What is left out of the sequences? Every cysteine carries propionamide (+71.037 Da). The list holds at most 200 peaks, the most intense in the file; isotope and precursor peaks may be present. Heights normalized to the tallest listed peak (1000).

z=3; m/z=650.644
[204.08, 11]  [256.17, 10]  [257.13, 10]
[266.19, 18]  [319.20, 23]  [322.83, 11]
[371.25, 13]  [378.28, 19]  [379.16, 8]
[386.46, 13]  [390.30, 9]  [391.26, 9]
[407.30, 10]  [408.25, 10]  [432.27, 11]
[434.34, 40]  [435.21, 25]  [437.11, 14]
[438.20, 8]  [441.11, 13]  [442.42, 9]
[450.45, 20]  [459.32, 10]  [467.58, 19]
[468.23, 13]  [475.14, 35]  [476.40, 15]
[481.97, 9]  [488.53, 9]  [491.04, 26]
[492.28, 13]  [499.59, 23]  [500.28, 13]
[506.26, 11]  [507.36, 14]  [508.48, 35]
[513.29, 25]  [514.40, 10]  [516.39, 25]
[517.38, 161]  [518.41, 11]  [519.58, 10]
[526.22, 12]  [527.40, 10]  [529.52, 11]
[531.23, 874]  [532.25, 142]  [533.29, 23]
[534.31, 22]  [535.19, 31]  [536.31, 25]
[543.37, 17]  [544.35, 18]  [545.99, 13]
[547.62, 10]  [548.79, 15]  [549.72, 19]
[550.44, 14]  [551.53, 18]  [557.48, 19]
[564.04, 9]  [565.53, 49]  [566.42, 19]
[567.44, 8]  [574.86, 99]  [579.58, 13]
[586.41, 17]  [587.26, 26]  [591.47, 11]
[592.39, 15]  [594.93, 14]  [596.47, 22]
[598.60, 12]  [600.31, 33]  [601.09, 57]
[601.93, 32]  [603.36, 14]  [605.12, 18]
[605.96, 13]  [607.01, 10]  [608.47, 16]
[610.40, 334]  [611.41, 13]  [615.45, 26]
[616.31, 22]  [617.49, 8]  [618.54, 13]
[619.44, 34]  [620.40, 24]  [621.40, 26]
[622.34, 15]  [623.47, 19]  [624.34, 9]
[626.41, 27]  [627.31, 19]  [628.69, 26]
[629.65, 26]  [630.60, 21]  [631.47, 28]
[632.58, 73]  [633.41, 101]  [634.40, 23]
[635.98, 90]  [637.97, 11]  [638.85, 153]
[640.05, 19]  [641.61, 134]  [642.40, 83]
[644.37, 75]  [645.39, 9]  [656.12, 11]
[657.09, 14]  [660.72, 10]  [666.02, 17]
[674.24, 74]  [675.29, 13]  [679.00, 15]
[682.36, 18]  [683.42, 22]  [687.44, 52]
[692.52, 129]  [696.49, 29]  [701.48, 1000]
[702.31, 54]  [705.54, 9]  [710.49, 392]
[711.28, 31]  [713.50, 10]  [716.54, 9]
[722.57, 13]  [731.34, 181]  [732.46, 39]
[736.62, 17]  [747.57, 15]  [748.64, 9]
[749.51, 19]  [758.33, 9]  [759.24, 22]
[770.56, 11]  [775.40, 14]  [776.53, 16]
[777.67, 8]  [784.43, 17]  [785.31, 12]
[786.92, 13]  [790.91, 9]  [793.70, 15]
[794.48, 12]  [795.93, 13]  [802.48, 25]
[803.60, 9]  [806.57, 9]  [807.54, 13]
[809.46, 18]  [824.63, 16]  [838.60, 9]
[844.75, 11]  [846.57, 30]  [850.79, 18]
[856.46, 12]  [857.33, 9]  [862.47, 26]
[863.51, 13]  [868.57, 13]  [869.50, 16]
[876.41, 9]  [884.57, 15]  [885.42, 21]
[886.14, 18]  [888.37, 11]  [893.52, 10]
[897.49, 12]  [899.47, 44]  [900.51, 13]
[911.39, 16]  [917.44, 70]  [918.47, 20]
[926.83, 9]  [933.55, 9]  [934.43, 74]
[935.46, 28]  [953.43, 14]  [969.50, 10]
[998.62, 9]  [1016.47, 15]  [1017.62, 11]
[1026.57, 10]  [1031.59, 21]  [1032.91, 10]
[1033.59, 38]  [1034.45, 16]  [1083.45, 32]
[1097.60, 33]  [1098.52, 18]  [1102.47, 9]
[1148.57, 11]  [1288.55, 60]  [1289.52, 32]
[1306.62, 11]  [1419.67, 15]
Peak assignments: y3 = 319.20 | y5-H2O = 513.29 | y5-H2O 13C = 514.40 | b9++ = 517.38 | y5 = 531.23 | y5 13C = 532.25 | b10++ = 574.86 | b5 = 587.26 | b11++ = 610.40 | y6-H2O = 626.41 | y12++ = 638.85 | y6 = 644.37 | y6 13C = 645.39 | b6 = 674.24 | b6 13C = 675.29 | b13-H2O++ = 701.48 | b13++ = 710.49 | y7 = 731.34 | y7 13C = 732.46 | y8 = 802.48 | y8 13C = 803.60 | b8 = 934.43 | b8 13C = 935.46 | b9 = 1033.59 | b9 13C = 1034.45 | b12-H2O = 1288.55
Top candidate: RVDESSPYVDASLPDGSR
Conf.: firm
Alternatives: none close
Mods: none
Elemental formula: C81H128N24O32
Explained intensity: 53%
Bond coverage: 9 of 17
Stretches of unproven order: R1-S5, P7-Y8, P14-D15, G16-R18

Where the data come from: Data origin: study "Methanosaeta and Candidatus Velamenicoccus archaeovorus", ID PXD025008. The proteins were cleaved with trypsin. Setup: LTQ Orbitrap Velos, CID. MS2 resolution: low (0.5 m/z tolerance).